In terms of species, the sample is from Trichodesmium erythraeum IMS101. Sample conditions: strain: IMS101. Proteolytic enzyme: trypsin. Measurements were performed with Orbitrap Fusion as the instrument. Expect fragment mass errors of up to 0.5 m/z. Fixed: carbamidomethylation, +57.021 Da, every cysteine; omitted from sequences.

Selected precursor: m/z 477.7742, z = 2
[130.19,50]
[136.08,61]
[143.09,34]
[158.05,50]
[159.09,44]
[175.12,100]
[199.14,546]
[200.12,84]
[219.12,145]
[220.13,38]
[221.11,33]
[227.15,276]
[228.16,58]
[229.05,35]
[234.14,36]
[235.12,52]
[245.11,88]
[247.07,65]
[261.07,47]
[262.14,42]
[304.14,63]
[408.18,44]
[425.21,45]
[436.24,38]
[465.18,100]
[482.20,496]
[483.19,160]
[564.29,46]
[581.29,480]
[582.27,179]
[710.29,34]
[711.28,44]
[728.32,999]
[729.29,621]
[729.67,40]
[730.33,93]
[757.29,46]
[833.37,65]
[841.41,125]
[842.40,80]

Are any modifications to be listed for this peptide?
No, there is none to report.

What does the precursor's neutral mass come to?
953.534 Da; that is (m/z − 1.00728) times 2.

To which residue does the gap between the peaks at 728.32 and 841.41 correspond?
For a gap of 113.09, the match is leucine or isoleucine (L/I), with residue mass 113.08.

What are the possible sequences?
* LLFVGYSR, near certain, 99%

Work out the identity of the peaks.
136.08 Imm-Y; 158.05 y1-NH3; 175.12 y1; 199.14 a2; 227.15 b2; 245.11 y2-NH3; 262.14 y2; 408.18 y3-NH3; 425.21 y3; 465.18 y4-NH3; 482.20 y4; 483.19 y4 isotope; 564.29 y5-NH3; 581.29 y5; 582.27 y5 isotope; 710.29 y6-H2O; 711.28 y6-NH3; 728.32 y6; 841.41 y7; 842.40 y7 isotope

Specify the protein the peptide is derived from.
GIY-YIG domain-containing protein (Tery_3565, Q10YM5), residues 46 to 53.

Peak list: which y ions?
y1, y2, y3, y4, y5, y6 and y7.

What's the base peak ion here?
m/z 728.32 is assigned as y6, that is, the last 6 residues (FVGYSR), charge 1+.

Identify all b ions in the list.
b2.